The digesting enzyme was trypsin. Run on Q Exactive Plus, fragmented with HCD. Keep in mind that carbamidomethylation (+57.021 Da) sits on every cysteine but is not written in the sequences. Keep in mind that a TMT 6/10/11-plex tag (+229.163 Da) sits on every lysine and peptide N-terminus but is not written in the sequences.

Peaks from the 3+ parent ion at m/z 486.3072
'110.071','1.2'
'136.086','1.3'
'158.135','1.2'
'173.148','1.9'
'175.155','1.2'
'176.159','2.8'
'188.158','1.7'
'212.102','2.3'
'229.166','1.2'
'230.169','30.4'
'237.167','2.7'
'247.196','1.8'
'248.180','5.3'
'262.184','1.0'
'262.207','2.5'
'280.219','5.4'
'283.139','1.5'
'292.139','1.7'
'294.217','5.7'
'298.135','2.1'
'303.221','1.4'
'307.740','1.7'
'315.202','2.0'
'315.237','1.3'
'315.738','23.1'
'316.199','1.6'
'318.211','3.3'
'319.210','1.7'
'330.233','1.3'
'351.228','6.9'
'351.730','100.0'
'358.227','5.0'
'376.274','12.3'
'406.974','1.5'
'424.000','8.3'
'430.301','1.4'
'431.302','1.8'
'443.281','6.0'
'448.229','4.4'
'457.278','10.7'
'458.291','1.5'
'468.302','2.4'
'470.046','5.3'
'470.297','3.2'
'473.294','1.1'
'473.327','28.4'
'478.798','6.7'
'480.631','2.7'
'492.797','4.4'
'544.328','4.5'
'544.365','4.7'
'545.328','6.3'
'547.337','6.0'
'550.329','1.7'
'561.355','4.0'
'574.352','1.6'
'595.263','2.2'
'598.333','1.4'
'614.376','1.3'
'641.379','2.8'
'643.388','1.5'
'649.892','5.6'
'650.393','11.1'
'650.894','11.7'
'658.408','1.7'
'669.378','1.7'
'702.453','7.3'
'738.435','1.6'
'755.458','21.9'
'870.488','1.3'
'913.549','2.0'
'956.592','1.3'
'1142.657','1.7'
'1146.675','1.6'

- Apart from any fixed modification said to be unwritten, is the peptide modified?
  No, none.

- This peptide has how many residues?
  Its length is 7 residues.

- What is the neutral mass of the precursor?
  1455.900 Da, i.e. (m/z − 1.00728) × 3.

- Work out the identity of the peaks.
  351.730 = b(2)(2+), 230.169 = intact tag, 473.327 = y(2), 755.458 = y(5), 376.274 = y(1), 457.278 = b(4)(2+), 702.453 = b(2), 294.217 = b(1)(2+), 544.365 = y(3), 492.797 = b(5)(2+), 641.379 = y(4)-NH3, 237.167 = y(2)(2+), 480.631 = precursor-NH3(3+), 212.102 = PN internal, 913.549 = b(4), 658.408 = y(4), 738.435 = y(5)-NH3, 283.139 = PNA internal, 870.488 = y(6)

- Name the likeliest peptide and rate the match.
  1) KDPNAPK, high

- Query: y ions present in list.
  y1, y2, y3, y4, y5 and y6.

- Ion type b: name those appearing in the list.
  b1, b2, b4 and b5.

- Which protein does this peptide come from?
  High mobility group protein B1 (Hmgb1, P63158), residues 90 to 96; the same sequence is also encoded elsewhere (other genes: 4).

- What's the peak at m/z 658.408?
  The peak at m/z 658.408 comes from y(4), that is, the last 4 residues (NAPK), charge 1+.